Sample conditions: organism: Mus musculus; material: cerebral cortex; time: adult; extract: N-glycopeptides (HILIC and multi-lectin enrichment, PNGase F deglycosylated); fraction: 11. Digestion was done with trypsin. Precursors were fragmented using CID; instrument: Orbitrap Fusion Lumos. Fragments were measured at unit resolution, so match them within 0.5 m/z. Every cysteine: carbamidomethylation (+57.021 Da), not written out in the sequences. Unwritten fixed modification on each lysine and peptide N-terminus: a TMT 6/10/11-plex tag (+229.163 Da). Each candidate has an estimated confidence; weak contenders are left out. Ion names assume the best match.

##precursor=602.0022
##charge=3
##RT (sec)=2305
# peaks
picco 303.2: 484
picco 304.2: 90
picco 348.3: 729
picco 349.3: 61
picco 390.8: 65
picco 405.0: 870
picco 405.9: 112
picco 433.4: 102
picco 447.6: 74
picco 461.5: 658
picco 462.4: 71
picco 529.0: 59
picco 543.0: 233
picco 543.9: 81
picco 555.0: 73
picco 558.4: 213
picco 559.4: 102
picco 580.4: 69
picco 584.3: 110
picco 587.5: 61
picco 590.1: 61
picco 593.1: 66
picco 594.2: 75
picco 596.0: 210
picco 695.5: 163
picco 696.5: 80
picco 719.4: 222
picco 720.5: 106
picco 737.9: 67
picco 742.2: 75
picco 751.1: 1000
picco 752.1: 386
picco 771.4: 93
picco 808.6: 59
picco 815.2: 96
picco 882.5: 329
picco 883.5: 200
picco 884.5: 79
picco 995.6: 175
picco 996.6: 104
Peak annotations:
- 580.4: y3
- 695.5: y4
- 348.3: y4^2
- 808.6: y5
- 405.0: y5^2
- 461.5: y6^2
- 543.0: y7^2
- 433.4: b5-18^2
- 696.5: y4 M+1
Peptide: EM(ox)LTYLLDGFK
Assignment confidence: 90%
Elemental formula: C78[13C]8H136N14[15N]2O23S; Error: -2.6 ppm; Share of listed intensity explained: 37%; Backbone bonds with an ion: 5 of 10; Measured neutral mass: 1802.985 Da